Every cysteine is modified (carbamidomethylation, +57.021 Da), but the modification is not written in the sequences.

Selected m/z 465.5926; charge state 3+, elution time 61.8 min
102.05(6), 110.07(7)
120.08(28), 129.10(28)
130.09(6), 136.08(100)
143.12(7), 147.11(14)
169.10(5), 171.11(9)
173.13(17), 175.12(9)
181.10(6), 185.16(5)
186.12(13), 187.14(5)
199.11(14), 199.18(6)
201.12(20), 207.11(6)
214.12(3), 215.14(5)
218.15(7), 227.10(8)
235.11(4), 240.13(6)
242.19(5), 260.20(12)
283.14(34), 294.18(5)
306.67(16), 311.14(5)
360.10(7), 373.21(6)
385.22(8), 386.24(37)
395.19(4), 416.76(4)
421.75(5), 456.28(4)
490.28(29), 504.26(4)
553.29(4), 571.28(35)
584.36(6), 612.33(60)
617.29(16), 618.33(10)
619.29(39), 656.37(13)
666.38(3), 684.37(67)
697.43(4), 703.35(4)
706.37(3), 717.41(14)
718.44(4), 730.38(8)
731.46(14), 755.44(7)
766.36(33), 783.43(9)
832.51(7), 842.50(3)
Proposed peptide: RLN(+0.98)GELVPEPAAK (very strong, 98%)
Modified residues: deamidation on N3
Elemental formula: C61H103N17O20
Calculated mass: 1393.7565 Da
Mass error: -0.4 ppm
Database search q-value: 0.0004
Residues whose order the peaks leave open: R1-N3, G4-E5, P8-E9, P10-A11
Ion assignments: 147.11 y1; 218.15 y2; 386.24 y4; 612.33 y6; 306.67 y6++; 385.22 b3; 571.28 b5; 684.37 b6; 783.43 b7; 129.10 y1-H2O; 130.09 y1-NH3; 201.12 y2-NH3; 656.37 a6; 755.44 a7; 240.13 int. PAA; 395.19 int. PEPA; 102.05 imm E

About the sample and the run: Protein cleavage by trypsin. Instrument used: Orbitrap Exploris 480. Fragmentation used: HCD.